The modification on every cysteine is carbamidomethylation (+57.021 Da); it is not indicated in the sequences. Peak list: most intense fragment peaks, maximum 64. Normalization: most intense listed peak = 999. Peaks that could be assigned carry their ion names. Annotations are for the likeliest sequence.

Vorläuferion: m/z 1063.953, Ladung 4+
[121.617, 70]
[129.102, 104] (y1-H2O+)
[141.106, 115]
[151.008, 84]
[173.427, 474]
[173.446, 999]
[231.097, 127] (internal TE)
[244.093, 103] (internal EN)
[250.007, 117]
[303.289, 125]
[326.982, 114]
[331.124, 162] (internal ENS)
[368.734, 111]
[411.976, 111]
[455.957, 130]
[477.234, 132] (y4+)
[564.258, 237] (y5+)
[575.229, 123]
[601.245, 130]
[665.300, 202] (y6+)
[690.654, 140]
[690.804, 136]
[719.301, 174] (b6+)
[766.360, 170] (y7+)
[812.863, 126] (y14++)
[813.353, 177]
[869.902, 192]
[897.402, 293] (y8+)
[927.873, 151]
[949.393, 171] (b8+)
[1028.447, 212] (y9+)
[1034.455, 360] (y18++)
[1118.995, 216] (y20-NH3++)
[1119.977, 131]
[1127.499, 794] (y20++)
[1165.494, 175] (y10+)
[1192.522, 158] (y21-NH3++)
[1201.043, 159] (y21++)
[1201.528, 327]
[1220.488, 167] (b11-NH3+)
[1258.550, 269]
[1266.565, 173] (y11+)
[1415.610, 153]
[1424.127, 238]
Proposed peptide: MNKDTETENSSAVDSENFGETNDILNMTHMMTTSSNEK, 90%
PTMs: none
Cleavages seen: 14 of 37
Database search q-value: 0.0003
Neutral mass: 4251.783 Da
Order taken from the database: M1-E6, T7-E8, N9-N17, G19-E20, T21-I24, L25-M27, S35-K38

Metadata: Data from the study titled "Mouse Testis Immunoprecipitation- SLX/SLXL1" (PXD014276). The biological material was derived from Mus musculus. Immunoprecipitation of SLX/SLXL1 from mouse testis lysate followed by mass spectrometry. Testes from wild type, Slx knockout, Slxl1 knockout and double knockout males were compared to identify interacting proteins. Experimental condition: material: testis lysate; treatment: SLX/SLXL1 antibody immunoprecipitation. Digestion was done with trypsin. Fragmentation technique: HCD.